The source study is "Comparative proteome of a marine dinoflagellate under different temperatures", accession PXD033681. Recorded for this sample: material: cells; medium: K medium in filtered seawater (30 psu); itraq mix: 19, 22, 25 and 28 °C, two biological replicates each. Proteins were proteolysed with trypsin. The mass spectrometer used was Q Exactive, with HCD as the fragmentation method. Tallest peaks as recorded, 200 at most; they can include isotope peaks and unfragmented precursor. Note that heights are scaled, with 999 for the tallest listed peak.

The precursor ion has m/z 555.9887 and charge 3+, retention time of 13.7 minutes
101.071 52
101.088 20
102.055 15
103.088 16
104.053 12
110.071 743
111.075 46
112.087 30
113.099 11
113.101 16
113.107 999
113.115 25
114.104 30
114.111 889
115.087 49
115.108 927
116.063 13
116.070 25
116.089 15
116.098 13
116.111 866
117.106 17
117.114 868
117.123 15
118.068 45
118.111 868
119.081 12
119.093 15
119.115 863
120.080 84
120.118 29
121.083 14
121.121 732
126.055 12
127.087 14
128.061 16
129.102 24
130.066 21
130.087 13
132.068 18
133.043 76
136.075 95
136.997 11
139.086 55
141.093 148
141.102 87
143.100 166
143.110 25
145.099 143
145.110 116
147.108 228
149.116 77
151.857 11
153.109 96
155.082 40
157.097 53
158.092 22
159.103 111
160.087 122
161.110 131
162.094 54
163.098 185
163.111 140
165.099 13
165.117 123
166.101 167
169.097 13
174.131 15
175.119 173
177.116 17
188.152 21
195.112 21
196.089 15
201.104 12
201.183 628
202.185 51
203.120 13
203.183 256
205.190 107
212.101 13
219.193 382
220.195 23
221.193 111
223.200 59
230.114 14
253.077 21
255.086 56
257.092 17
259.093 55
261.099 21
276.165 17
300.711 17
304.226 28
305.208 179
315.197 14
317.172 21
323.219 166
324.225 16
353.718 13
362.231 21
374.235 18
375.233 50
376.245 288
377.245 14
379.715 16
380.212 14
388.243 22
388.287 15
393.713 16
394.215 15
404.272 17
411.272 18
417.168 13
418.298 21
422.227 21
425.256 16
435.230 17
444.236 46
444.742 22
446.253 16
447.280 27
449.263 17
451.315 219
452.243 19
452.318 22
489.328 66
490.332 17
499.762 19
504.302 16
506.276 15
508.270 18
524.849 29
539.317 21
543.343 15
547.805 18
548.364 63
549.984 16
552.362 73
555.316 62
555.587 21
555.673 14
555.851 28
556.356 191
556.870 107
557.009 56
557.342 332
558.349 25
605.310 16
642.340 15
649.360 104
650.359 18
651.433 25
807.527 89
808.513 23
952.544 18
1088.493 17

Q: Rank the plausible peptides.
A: [iTRAQ8plex]-AIC[Carbamidomethyl]HTQVTK[iTRAQ8plex]
Certainty: 99%

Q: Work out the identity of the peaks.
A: [(101.071, "imm(Q)"), (110.071, "imm(H)"), (111.075, "imm(H) isotope"), (113.101, "tag reporter"), (113.107, "tag reporter"), (113.115, "tag reporter"), (114.104, "tag reporter"), (114.111, "tag reporter"), (115.108, "tag reporter"), (116.111, "tag reporter"), (117.106, "tag reporter"), (117.114, "tag reporter"), (118.111, "tag reporter"), (119.115, "tag reporter"), (120.118, "tag reporter"), (121.121, "tag reporter"), (133.043, "imm(C(cam))"), (376.245, "b1"), (377.245, "b1 isotope"), (393.713, "b4^2"), (394.215, "b4^2 isotope"), (435.230, "b5-H2O^2"), (444.236, "b5^2"), (444.742, "b5^2 isotope"), (451.315, "y1"), (452.318, "y1 isotope"), (489.328, "b2"), (490.332, "b2 isotope"), (508.270, "b6^2"), (549.984, "prec-H2O^3"), (552.362, "y2"), (649.360, "b3"), (650.359, "b3 isotope"), (651.433, "y3")]

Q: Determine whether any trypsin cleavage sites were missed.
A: Missed cleavages: none.

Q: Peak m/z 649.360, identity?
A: At m/z 649.360 the ion is b3, which denotes the first 3 residues (AIC), charge 1+.

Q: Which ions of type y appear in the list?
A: y1, y2 and y3.

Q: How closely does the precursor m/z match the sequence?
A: Taking 555.9904 as the calculated m/z, the error equals -3.0 ppm.